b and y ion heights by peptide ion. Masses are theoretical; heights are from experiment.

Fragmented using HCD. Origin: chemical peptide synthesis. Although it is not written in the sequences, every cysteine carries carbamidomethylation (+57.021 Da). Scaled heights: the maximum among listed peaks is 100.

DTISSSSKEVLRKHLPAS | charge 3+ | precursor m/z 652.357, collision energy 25
652.346 = 100 "b12++"
813.452 = 17 "y15++"
841.465 = 6 "b15++"
769.936 = 4 "y14++"
217.082 = 3 "b2"
274.140 = 3 "y3"
106.050 = 2 "y1"
726.420 = 2 "y13++"
574.296 = 1 "b11++"

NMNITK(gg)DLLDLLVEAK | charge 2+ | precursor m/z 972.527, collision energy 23
849.985 = 100 "y14++"
915.506 = 100 "y15++"
1471.837 = 64 "y12"
1128.651 = 59 "y10"
473.218 = 48 "b4"
246.091 = 46 "b2"
347.193 = 45 "y3"
787.456 = 37 "y7"
446.261 = 31 "y4"
816.403 = 30 "b6"
1157.598 = 29 "b9"
360.134 = 28 "b3"
1370.789 = 27 "y11"
672.429 = 24 "y6"
1013.624 = 24 "y9"
218.150 = 22 "y2"
559.345 = 19 "y5"
900.540 = 19 "y8"
574.265 = 18 "b5"
1597.862 = 16 "b13"
792.964 = 14 "y13++"
147.113 = 10 "y1"

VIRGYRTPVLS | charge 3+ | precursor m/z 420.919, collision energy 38
106.050 = 100 "y1"
373.227 = 62 "b6++"
521.811 = 61 "b9++"
423.751 = 48 "b7++"
472.277 = 27 "b8++"
219.134 = 17 "y2"
213.160 = 12 "b2"
369.261 = 12 "b3"
589.346 = 12 "b5"
943.547 = 11 "b8"
745.447 = 6 "b6"

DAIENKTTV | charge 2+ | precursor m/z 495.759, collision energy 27
691.362 = 100 "y6"
402.727 = 42 "y7++"
562.320 = 40 "y5"
187.071 = 39 "b2"
804.446 = 34 "y7"
300.155 = 22 "b3"
118.086 = 19 "y1"
219.134 = 17 "y2"
873.431 = 16 "b8"
772.384 = 14 "b7"
448.277 = 9 "y4"
429.198 = 5 "b4"
671.336 = 4 "b6"
320.182 = 2 "y3"
437.219 = 2 "b8++"
543.241 = 2 "b5"
438.245 = 1 "y8++"

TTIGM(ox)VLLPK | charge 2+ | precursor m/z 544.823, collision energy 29
773.459 = 100 "y7"
244.166 = 82 "y2"
886.543 = 63 "y8"
203.103 = 54 "b2"
443.775 = 23 "y8++"
357.250 = 22 "y3"
147.113 = 13 "y1"
716.438 = 13 "y6"
569.402 = 10 "y5"
470.334 = 7 "y4"
494.299 = 2 "y9++"
619.312 = 2 "b6"
845.480 = 2 "b8"
987.591 = 2 "y9"